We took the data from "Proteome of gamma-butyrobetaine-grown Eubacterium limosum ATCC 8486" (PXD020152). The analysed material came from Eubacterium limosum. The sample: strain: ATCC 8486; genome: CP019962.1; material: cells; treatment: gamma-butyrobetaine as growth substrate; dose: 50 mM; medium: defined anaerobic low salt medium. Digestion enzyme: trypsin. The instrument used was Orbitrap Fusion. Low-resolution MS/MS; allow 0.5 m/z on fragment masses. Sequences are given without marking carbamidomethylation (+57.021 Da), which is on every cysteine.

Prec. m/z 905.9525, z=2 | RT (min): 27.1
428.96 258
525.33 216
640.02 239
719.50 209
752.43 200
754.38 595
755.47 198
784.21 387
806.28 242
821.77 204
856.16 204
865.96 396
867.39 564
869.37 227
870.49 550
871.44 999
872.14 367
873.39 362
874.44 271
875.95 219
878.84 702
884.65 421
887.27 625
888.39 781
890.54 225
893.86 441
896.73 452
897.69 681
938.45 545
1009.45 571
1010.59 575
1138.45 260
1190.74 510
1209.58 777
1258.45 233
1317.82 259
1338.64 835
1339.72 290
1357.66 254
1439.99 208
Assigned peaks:
- y5, 525.33
- y7, 754.38
- y8, 867.39
- y9, 938.45
- y10, 1009.45
- y11, 1138.45
- y12, 1209.58
- y13, 1338.64
- y14++, 719.50
- y17++, 870.49
- b9, 873.39
- b14, 1357.66
- precursor-H2O++, 896.73
- y7 iso1, 755.47
- y13 iso1, 1339.72
ID: ASTNVEAEAALNDAVAHK (very strong, 99%)
Mods: none
Theoretical neutral mass: 1809.8857 Da
Precursor mass error: +2.6 ppm
Explained intensity: 40%
Protein match: Acetolactate synthase (B2M23_10110, A0AAC9QXK5)
Measured neutral mass: 1809.890 Da
Residues whose order the peaks leave open: S2-N4, N12-D13, V15-K18